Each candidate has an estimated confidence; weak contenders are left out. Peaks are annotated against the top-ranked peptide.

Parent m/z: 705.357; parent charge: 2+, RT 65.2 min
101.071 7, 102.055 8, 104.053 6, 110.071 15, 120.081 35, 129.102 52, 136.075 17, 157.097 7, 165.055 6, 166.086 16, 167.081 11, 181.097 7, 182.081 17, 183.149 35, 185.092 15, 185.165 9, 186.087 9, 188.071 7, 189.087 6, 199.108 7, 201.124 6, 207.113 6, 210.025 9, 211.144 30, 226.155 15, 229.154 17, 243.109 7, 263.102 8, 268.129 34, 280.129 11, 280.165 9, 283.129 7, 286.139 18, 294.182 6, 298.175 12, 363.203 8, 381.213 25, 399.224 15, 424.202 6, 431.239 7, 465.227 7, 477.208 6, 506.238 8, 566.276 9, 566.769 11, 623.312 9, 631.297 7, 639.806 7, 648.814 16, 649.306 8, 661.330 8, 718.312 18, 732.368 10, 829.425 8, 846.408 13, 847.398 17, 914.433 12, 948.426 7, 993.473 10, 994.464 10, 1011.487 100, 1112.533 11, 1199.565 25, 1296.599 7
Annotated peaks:
166.086  y1 +F
280.129  y2 +N
718.312  y6
914.433  y8 +PV
1011.487  y9 +P
1112.533  y10 +T
1199.565  y11 +S
648.814  y12(2+) +P
211.144  b2 +LP
298.175  b3 +S
399.224  b4 +T
263.102  y2-17
993.473  y9-18
994.464  y9-17
639.806  y12-18(2+)
280.165  b3-18
381.213  b4-18
183.149  a2
157.097  PS-28 internal
167.081  PS-18 internal
181.097  TP-18 internal
185.092  PS internal
186.087  AN internal
189.087  ST internal
199.108  TP internal
268.129  PST-18 internal
286.139  PST internal
294.182  PPV internal
431.239  PPVH internal
661.330  PPVHTE internal
102.055  imm E
110.071  imm H
120.081  imm F
Assignment: LPSTPPVHTEANF 99%
Molecular formula: C64H96N16O20; Share of listed intensity explained: 63%; Bonds covered: 8 of 12; Protein: Kinase suppressor of Ras 2 (KSR2, Q6VAB6); Protein positions: 376-388; Measured neutral mass: 1408.699 Da

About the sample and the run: Taxon: Homo sapiens. Sample details: material: prefrontal cortex, sarkosyl-insoluble filament extract; clinical group: FTLD-TDP type C; extract: sarkosyl-insoluble, chymotrypsin digest; fraction: 2. The protease used was chymotrypsin. The spectra come from Q Exactive Plus, and fragmentation was by HCD.